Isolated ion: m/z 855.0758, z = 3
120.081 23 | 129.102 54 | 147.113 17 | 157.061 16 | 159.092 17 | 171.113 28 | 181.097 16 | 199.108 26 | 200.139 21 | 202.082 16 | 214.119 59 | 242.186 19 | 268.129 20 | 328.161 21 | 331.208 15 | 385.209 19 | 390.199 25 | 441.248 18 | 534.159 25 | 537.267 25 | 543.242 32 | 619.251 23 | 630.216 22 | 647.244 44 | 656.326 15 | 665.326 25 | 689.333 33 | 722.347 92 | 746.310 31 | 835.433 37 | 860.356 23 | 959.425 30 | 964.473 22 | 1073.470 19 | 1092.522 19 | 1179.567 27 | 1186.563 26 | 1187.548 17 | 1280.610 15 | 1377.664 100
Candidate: [+57.0215]-GSDC[+57.0215]GIVNVNIPTSGAEIGGAFGGEK, probability 55%; or other, probability 45%
Measured neutral mass: 2562.206 Da
Ion assignments: y1 (147.113), y4 (390.199), y5 (537.267), y7 (665.326), y8 (722.347), y9 (835.433), y10 (964.473), y12 (1092.522), y13 (1179.567), y14 (1280.610), y15 (1377.664), y15^2+ (689.333), b2 (202.082), b5 (534.159), b6 (647.244), b7 (746.310), b8 (860.356), b9 (959.425), b10 (1073.470), b11 (1186.563), y1-H2O (129.102), a6 (619.251), int(GI) (171.113), int(PT-H2O) (181.097), int(PT) (199.108), int(VN) (214.119), int(NVN) (328.161), int(NVNI) (441.248), int(PTSGAE) (543.242), immonium F (120.081)

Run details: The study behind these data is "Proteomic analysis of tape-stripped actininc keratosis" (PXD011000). The sample is from Homo sapiens. Experimental condition: material: skin stratum corneum (tape strip); clinical group: actinic keratosis lesion. Digestion protease: trypsin. The measurements used Q Exactive as the mass spectrometer and HCD for fragmentation.